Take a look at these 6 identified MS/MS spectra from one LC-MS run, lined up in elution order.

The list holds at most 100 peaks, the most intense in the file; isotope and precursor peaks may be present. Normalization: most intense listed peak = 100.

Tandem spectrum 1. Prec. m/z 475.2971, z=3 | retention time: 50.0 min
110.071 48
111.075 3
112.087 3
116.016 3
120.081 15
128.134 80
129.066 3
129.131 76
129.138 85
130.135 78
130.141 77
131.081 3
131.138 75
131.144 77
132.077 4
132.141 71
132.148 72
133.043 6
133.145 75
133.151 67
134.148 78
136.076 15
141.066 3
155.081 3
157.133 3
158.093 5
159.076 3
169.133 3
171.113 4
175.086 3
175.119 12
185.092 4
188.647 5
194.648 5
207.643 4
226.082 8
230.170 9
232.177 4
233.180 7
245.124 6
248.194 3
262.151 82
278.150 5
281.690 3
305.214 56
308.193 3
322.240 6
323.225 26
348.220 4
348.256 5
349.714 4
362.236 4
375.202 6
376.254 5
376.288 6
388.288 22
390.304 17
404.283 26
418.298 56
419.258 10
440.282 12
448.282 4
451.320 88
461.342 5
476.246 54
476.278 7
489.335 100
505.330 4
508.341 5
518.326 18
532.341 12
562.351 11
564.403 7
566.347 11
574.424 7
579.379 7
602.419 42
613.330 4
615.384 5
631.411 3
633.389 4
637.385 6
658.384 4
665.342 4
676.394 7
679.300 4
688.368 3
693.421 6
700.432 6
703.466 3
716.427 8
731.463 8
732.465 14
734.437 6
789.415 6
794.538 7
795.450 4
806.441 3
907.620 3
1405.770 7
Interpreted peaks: tag reporter 128.134, tag reporter 129.131, tag reporter 129.138, tag reporter 130.135, tag reporter 130.141, tag reporter 131.138, tag reporter 131.144, tag reporter 132.141, tag reporter 132.148, tag reporter 133.145, tag reporter 133.151, tag reporter 134.148, tag ion 305.214, a1+ 390.304, b1+ 418.298, y1+ 451.320, a2+ 461.342, b2+ 489.335, y2-NH3+ 562.351, a3+ 574.424, y2+ 579.379, b3+ 602.419, y3-NH3+ 676.394, y3+ 693.421, a4+ 703.466, b4+ 731.463
Suggested sequence: [TMTpro]-IALENQK[TMTpro]
Est. probability: 0.98
Molecular formula: C51[13C]14H112N12[15N]4O18

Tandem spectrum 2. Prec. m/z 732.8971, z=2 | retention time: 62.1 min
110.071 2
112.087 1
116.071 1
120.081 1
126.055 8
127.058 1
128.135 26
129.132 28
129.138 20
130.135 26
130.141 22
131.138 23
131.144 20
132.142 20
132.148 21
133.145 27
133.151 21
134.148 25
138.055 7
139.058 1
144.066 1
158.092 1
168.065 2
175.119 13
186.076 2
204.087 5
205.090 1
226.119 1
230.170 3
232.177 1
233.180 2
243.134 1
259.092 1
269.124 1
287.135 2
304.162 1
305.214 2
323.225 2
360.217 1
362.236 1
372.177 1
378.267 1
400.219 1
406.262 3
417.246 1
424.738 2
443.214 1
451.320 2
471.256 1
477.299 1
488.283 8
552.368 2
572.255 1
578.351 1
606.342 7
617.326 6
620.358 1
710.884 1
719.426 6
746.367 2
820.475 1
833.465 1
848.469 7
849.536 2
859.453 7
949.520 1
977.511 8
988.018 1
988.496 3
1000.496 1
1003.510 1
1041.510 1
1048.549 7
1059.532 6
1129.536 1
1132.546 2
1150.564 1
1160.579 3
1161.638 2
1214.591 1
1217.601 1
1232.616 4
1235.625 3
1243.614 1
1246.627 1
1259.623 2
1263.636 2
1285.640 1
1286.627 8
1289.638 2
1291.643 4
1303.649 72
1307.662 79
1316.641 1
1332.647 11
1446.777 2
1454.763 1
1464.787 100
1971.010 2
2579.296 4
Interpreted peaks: imm R-NH3 112.087, tag reporter 128.135, tag reporter 129.132, tag reporter 129.138, tag reporter 130.135, tag reporter 130.141, tag reporter 131.138, tag reporter 131.144, tag reporter 132.142, tag reporter 132.148, tag reporter 133.145, tag reporter 133.151, tag reporter 134.148, y1-NH3+ 158.092, y1+ 175.119, y2-NH3+ 287.135, y2+ 304.162, tag ion 305.214, internal ELE 372.177, a1+ 378.267, y3-NH3+ 400.219, b1+ 406.262, y3+ 417.246, internal AELE 443.214, y4-NH3+ 471.256, b2+ 477.299, y4+ 488.283, a3+ 578.351, b3+ 606.342, y5+ 617.326, b4+ 719.426, y6+ 746.367, a5+ 820.475, b5+ 848.469, y7+ 859.453, a6+ 949.520, b6+ 977.511, y8+ 988.496, b7+ 1048.549, y9+ 1059.532, b8+ 1161.638, prec+ 1464.787
Suggested sequence: [TMTpro]-TAELEEALER
Est. probability: 0.99
Molecular formula: C56[13C]7H106N14[15N]2O23

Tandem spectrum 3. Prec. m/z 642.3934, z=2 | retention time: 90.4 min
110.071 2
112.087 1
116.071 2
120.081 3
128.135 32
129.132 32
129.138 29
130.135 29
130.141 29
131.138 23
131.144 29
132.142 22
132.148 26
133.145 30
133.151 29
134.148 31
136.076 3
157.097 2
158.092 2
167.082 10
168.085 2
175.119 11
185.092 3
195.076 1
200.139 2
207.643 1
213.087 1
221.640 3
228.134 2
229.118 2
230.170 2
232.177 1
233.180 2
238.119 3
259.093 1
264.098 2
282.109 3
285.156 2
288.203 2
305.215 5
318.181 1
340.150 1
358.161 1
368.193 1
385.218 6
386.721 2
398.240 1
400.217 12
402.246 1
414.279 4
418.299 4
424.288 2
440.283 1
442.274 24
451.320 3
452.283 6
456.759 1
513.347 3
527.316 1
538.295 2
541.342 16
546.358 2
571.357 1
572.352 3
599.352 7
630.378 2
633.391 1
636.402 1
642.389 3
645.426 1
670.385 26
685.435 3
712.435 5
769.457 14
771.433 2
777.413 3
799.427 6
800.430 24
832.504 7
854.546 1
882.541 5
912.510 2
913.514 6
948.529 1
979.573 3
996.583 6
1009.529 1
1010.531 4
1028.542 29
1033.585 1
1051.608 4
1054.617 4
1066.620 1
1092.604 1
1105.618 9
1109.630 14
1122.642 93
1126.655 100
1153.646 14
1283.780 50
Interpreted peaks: imm R-NH3 112.087, imm F 120.081, tag reporter 128.135, tag reporter 129.132, tag reporter 129.138, tag reporter 130.135, tag reporter 130.141, tag reporter 131.138, tag reporter 131.144, tag reporter 132.142, tag reporter 132.148, tag reporter 133.145, tag reporter 133.151, tag reporter 134.148, y1-NH3+ 158.092, y1+ 175.119, y2+ 288.203, tag ion 305.215, y3-NH3+ 385.218, y3+ 402.246, a1+ 424.288, b1+ 452.283, a2+ 571.357, y5+ 572.352, b2+ 599.352, prec-H2O++ 633.391, prec++ 642.389, y6+ 685.435, b3+ 712.435, b4+ 769.457, y7+ 832.504, a5+ 854.546, b5+ 882.541, b6+ 996.583, prec+ 1283.780
Suggested sequence: [TMTpro]-FFLGLNIR
Est. probability: 0.90
Molecular formula: C56[13C]7H99N13[15N]2O13

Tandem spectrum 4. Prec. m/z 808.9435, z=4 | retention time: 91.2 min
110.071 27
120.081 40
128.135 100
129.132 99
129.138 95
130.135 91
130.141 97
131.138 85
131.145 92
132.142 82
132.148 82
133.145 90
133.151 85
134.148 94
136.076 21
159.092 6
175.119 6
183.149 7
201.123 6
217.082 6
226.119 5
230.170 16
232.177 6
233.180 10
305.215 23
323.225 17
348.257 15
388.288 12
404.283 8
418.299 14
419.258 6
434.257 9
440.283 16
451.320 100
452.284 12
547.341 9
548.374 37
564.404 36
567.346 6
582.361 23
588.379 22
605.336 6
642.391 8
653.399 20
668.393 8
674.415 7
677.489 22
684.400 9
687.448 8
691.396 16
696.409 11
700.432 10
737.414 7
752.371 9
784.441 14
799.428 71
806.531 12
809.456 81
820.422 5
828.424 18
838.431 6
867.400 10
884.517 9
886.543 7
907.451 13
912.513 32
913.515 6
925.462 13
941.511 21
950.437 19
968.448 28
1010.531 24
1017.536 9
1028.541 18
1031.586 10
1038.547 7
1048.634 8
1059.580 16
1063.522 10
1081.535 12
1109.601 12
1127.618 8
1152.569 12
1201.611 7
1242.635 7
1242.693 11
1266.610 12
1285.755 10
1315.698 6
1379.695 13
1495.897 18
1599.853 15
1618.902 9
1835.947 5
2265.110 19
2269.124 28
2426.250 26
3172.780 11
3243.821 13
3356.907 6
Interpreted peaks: imm H 110.071, imm F 120.081, tag reporter 128.135, tag reporter 129.132, tag reporter 129.138, tag reporter 130.135, tag reporter 130.141, tag reporter 131.138, tag reporter 131.145, tag reporter 132.142, tag reporter 132.148, tag reporter 133.145, tag reporter 133.151, tag reporter 134.148, tag ion 305.215, b1+ 434.257, y1+ 451.320, b2+ 547.341, y2+ 588.379, b3+ 684.400, y3+ 687.448, b4+ 799.428, a5+ 884.517, y5+ 886.543, b5+ 912.513, b5+ isotope 913.515, a6+ 1031.586, b6+ 1059.580, y10+ 1285.755, y12+ 1495.897
Suggested sequence: [TMTpro]-EIHDLFLSFDDTPLGAASLAQVHK[TMTpro]
Est. probability: 0.99
Molecular formula: C135[13C]14H232N32[15N]4O43

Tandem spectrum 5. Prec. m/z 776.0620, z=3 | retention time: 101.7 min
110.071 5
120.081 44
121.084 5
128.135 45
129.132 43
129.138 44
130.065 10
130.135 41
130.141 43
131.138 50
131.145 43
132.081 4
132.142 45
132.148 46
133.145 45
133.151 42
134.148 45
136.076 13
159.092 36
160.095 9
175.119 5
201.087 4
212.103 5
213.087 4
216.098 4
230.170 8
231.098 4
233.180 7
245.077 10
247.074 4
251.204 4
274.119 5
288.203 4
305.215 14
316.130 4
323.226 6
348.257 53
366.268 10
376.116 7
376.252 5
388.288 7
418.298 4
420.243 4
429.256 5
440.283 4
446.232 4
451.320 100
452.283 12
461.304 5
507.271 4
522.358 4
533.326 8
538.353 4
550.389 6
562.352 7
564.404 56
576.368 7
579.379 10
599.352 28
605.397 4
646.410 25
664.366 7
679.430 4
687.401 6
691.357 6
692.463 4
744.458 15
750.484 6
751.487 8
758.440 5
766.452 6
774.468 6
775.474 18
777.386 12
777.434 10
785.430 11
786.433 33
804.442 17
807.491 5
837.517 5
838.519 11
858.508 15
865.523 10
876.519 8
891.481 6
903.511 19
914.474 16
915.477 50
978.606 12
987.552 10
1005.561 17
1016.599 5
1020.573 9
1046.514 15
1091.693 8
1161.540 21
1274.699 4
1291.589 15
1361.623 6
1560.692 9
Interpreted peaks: imm F 120.081, imm F isotope 121.084, tag reporter 128.135, tag reporter 129.132, tag reporter 129.138, tag reporter 130.135, tag reporter 130.141, tag reporter 131.138, tag reporter 131.145, tag reporter 132.142, tag reporter 132.148, tag reporter 133.145, tag reporter 133.151, tag reporter 134.148, imm W 159.092, imm W isotope 160.095, tag ion 305.215, internal EMD 376.116, y1+ 451.320, b1+ 452.283, y2+ 564.404, b2+ 599.352, y3+ 750.484, b3+ 785.430, y4+ 837.517, b4+ 914.474, y6-NH3+ 1020.573
Suggested sequence: [TMTpro]-FFWEMDEAESWIK[TMTpro]
Est. probability: 0.99
Molecular formula: C98[13C]14H158N18[15N]4O29S

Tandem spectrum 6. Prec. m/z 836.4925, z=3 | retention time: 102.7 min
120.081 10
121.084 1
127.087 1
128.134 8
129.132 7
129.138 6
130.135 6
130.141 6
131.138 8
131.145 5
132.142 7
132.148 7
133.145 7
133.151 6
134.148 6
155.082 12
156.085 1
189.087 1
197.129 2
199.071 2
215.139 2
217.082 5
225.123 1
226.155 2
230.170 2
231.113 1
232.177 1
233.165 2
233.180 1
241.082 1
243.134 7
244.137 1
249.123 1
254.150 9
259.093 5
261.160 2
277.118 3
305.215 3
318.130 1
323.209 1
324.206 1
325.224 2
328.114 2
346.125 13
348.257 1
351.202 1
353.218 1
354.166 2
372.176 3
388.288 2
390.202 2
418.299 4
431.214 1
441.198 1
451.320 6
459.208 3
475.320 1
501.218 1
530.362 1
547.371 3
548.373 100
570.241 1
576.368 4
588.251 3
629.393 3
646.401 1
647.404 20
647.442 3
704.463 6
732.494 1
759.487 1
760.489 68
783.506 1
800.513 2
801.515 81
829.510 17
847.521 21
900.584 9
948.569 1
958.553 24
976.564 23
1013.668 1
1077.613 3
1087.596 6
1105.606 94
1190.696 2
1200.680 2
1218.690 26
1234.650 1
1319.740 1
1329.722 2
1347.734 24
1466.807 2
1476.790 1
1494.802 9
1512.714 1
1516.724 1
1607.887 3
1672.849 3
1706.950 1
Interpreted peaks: imm F 120.081, imm F isotope 121.084, internal PG-CO 127.087, tag reporter 128.134, tag reporter 129.132, tag reporter 129.138, tag reporter 130.135, tag reporter 130.141, tag reporter 131.138, tag reporter 131.145, tag reporter 132.142, tag reporter 132.148, tag reporter 133.145, tag reporter 133.151, tag reporter 134.148, internal PG 155.082, internal PG isotope 156.085, internal SE-CO 189.087, internal VP 197.129, internal SE-H2O 199.071, internal EI-CO 215.139, internal SE 217.082, internal EI-H2O 225.123, internal FI-CO 233.165, internal EE-H2O 241.082, internal EI 243.134, internal EI isotope 244.137, internal EF-CO 249.123, internal VPG 254.150, internal EE 259.093, internal FI 261.160, internal EF 277.118, tag ion 305.215, internal SEE-H2O 328.114, internal SEE 346.125, internal PGVP 351.202, internal VPGV 353.218, internal EEI-H2O 354.166, internal EEI 372.176, internal IEF 390.202, b1+ 418.299, y1+ 451.320, internal ISEE 459.208, b2+ 475.320, internal EEIE 501.218, y2-H2O+ 530.362, y2+ 548.373, b3+ 576.368, b4-H2O+ 629.393, b4+ 647.404, y3+ 647.442, y4+ 704.463, a5+ 732.494, b5+ 760.489, y5+ 801.515, b6-H2O+ 829.510, b6+ 847.521, y6+ 900.584, a7+ 948.569, b7-H2O+ 958.553, b7+ 976.564, y7+ 1013.668, a8+ 1077.613, b8-H2O+ 1087.596, b8+ 1105.606, a9+ 1190.696, b9-H2O+ 1200.680, b9+ 1218.690, a10+ 1319.740, b10-H2O+ 1329.722, b10+ 1347.734, a11+ 1466.807, b11-H2O+ 1476.790, b11+ 1494.802, b12+ 1607.887, b13+ 1706.950
Suggested sequence: [TMTpro]-LGTAISEEIEFIVPGVPK[TMTpro]
Est. probability: 0.99
Molecular formula: C104[13C]14H193N21[15N]4O33

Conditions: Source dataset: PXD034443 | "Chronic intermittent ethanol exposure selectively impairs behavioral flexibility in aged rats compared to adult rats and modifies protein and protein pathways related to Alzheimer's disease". Biological source: Rattus norvegicus. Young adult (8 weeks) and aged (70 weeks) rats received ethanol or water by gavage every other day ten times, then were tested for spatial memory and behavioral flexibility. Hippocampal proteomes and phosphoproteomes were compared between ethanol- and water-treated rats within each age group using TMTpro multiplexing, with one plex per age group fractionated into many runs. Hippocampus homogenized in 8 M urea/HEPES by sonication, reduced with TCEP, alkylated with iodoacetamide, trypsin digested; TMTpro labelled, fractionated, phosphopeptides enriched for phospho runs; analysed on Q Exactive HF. Conditions of this sample: material: hippocampus; time: aged (70 weeks old at start); tmt mix: ethanol gavage and water gavage rats; fraction: 7. Digestion of the proteins employed trypsin. Data were collected on Q Exactive HF.